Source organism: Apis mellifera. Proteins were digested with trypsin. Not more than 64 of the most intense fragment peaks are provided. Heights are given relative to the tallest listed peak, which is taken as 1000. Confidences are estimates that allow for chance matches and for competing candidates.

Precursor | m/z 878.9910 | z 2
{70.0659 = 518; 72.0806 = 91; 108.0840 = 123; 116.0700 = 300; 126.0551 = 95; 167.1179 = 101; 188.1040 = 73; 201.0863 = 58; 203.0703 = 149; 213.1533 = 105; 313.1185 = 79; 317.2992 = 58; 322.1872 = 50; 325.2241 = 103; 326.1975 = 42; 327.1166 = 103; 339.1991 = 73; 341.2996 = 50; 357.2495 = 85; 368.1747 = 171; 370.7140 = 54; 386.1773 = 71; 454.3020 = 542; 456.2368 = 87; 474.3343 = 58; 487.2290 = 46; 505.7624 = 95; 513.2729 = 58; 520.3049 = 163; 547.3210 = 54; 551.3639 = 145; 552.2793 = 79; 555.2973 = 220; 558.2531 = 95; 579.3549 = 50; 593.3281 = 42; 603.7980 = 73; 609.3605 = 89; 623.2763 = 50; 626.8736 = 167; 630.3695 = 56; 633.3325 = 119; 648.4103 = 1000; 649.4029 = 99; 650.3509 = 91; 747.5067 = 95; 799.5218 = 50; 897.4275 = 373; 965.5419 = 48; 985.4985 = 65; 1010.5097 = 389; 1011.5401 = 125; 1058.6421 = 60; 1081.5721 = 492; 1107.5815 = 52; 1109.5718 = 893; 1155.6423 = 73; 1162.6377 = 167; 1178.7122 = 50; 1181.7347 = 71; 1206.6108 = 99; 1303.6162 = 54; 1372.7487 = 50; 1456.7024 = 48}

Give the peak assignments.
357.2495: y(3), 454.3020: y(4), 551.3639: y(5), 648.4103: y(6), 558.2531: b(4), 897.4275: b(7), 1010.5097: b(8), 505.7624: b(8)²⁺, 1109.5718: b(9), 555.2973: b(9)²⁺, 1206.6108: b(10), 603.7980: b(10)²⁺, 1181.7347: y(11)-H2O, 1081.5721: a(9), 649.4029: internal PLELVP, 70.0659: Imm-P, 72.0806: Imm-V

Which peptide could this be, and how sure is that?
[Acetyl]-MNNRPLELVPPPPLK
Chance of being right: 99%

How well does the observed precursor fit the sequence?
We calculate m/z 878.9926, so the error is -1.8 ppm.

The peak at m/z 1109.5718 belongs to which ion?
The peak at m/z 1109.5718 comes from b(9), that is, the first 9 residues (MNNRPLELV), charge 1+.

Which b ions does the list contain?
b4, b7, b8, b9 and b10.

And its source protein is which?
Tektin (413948, A0A7M7GLB4), residues 1 to 15.